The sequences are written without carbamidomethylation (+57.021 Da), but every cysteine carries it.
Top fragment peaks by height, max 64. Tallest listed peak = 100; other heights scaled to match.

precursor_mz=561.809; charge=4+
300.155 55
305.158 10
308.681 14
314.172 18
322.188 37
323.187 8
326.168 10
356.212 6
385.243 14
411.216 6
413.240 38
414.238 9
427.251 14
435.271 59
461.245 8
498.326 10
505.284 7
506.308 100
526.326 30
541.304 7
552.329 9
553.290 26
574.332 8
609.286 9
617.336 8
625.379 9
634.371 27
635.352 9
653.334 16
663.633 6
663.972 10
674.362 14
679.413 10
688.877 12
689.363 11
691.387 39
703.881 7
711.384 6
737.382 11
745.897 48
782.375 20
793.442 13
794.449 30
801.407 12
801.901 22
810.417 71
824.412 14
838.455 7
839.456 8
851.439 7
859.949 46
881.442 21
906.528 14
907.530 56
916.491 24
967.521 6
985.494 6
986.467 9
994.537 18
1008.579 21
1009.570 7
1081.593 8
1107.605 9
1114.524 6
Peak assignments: y2 = 322.188 | y3 = 435.271 | y4 = 506.308 | y5 = 634.371 | y6 = 691.387 | y7 = 838.455 | y12++ = 688.877 | y13++ = 745.897 | y14++ = 810.417 | y15++ = 859.949 | y16++ = 916.491 | b3 = 300.155 | b4 = 413.240 | b5 = 526.326 | b10 = 1081.593 | b10++ = 541.304 | b13++ = 703.881 | y2-NH3 = 305.158 | y5-NH3 = 617.336 | y6-NH3 = 674.362 | y7-NH3++ = 411.216 | y13-NH3++ = 737.382 | y14-H2O++ = 801.407 | y14-NH3++ = 801.901 | a4 = 385.243 | a5 = 498.326 | internal AEI = 314.172 | y7 isotope = 839.456
Proposed sequence: VAEILVENGRPVEFGQALFR
Certainty: 0.99
Chemical formula: C102H162N28O29; Calculated monoisotopic mass: 2243.2063 Da; Observed mass: 2243.207 Da; Order not shown by the fragments: V1-E3, G9-R10, P11-E13, F19-R20

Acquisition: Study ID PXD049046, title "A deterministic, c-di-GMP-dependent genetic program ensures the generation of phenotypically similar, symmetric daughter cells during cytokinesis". Sample origin: Myxococcus xanthus. Conditions of this sample: material: cells; treatment: biotin 100 µM and cephalexin 35 µg/ml; time: 4 h; medium: 1% CTT liquid medium; extract: streptavidin enrichment of biotinylated proteins, on-bead tryptic digest. The proteins were cleaved with trypsin. Acquired on Orbitrap Exploris 480 with HCD.